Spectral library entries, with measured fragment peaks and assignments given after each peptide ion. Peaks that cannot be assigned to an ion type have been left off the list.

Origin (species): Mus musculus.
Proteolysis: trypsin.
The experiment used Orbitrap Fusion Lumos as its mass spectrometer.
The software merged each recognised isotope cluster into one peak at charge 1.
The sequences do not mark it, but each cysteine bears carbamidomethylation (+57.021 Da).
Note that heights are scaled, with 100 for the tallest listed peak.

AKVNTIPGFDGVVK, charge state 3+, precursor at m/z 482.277
120.08  2% <immonium F>
129.10  4% <y1-18>
130.09  1% <y1-17>
147.11  3% <y1>
155.08  1% <int PG>
200.14  4% <b2>
402.27  3% <y4>
417.18  3% <int PGFD>
496.29  10% <b5-18>
497.27  2% <b5-17>
514.30  20% <b5>
573.27  6% <int PGFDGV>
599.39  10% <a6>
609.37  3% <b6-18>
610.36  2% <b6-17>
627.38  5% <b6>
664.37  2% <y6>
721.39  9% <y7>
818.44  100% <y8>
Probability correct: 0.99

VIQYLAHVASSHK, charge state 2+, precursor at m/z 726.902
147.11  1% <y1>
185.16  5% <a2>
213.16  3% <b2>
284.17  1% <y2>
341.22  8% <b3>
405.21  1% <int IQY>
458.23  2% <y4>
504.28  4% <b4>
529.27  4% <y5>
611.82  4% <y11-18^2>
617.36  1% <b5>
628.34  3% <y6>
688.40  1% <b6>
765.40  9% <y7>
825.46  2% <b7>
836.44  15% <y8>
924.53  3% <b8>
949.52  10% <y9>
995.56  3% <b9>
1112.58  18% <y10>
1151.62  1% <b11-18>
1223.62  12% <y11-17>
1240.64  20% <y11>
1278.69  2% <a12>
1306.69  2% <b12>
1353.72  6% <y12>
1452.79  100% <precursor>
Probability correct: 0.99

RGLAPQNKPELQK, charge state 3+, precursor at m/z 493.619
129.10  4% <y1-18>
147.11  2% <y1>
370.26  1% <a4>
388.26  1% <y3>
398.25  14% <b4>
468.25  1% <int PELQ>
614.35  17% <y5>
623.36  7% <b6>
737.40  6% <b7>
742.44  2% <y6>
848.47  2% <b8-17>
856.49  4% <y7>
865.50  2% <b8>
1081.60  1% <y9>
1091.59  3% <b10>
1176.68  1% <a11>
1204.68  4% <b11>
1315.71  2% <b12-17>
1332.73  4% <b12>
1478.84  100% <precursor>
Probability correct: 0.99

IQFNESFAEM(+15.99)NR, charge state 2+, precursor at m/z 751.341
120.08  9% <immonium F>
225.12  8% <b2-17>
242.15  39% <b2>
565.24  7% <y4>
636.27  14% <y5>
783.34  13% <y6>
870.37  37% <y7>
1049.46  7% <b9-17>
1113.46  32% <y9>
1196.53  29% <y10-64>
1260.53  100% <y10>
1370.58  8% <y11-18>
Probability correct: 0.99

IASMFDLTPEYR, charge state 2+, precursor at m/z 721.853
120.08  12% <immonium F>
136.08  11% <immonium Y>
157.13  15% <a2>
175.12  2% <y1>
185.13  21% <b2>
191.09  4% <int SM-28>
219.08  3% <int SM>
254.15  9% <b3-18>
272.16  27% <b3>
338.18  3% <y2>
385.19  3% <b4-18>
564.28  43% <y4>
665.33  24% <y5>
778.41  20% <y6>
893.44  56% <y7>
1040.50  100% <y8>
1171.54  17% <y9>
1258.58  48% <y10>
1329.62  17% <y11>
Probability correct: 0.99